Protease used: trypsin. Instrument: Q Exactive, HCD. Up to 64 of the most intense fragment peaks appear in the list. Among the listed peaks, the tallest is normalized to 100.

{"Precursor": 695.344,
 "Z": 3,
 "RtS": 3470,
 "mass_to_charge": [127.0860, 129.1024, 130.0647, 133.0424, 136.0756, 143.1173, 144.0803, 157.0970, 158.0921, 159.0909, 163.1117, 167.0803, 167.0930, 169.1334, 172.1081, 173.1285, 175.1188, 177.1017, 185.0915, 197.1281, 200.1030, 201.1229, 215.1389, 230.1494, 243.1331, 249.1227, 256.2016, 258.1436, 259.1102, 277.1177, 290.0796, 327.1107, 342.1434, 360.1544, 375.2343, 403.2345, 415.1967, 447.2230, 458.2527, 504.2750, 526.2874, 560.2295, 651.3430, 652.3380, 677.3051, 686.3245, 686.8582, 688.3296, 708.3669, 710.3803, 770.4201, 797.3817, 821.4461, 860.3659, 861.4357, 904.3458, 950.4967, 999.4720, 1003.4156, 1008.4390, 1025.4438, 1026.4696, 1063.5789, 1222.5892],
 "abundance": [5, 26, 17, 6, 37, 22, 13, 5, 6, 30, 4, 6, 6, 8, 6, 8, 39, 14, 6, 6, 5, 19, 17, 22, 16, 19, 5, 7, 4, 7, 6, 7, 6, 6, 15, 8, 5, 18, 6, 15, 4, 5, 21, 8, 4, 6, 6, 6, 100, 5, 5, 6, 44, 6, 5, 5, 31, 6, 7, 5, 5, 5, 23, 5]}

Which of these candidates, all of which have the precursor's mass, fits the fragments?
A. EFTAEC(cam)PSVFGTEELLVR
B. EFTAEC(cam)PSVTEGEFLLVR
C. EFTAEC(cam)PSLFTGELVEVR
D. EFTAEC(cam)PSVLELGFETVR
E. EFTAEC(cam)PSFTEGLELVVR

Answer: D
Matched b and y ions by option: 3 for A, 3 for B, 3 for C, 9 for D and 2 for E.

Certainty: confident, 99%
Identified fragments:
mz,ion
133.0424,Imm-C(cam)
157.0970,PS-CO internal
158.0921,y1-NH3
167.0803,PS-H2O internal
173.1285,TV-CO internal
175.1188,y1
185.0915,PS internal
201.1229,TV internal
215.1389,LE-CO internal
243.1331,LE internal
249.1227,a2
259.1102,b2-H2O
277.1177,b2
290.0796,EC(cam) internal
360.1544,b3-H2O
375.2343,y3
447.2230,ELGF internal
504.2750,y4
526.2874,PSVLE internal
560.2295,b5-H2O
651.3430,y5
708.3669,y6
821.4461,y7
904.3458,b8-H2O
950.4967,y8
1003.4156,b9-H2O
1063.5789,y9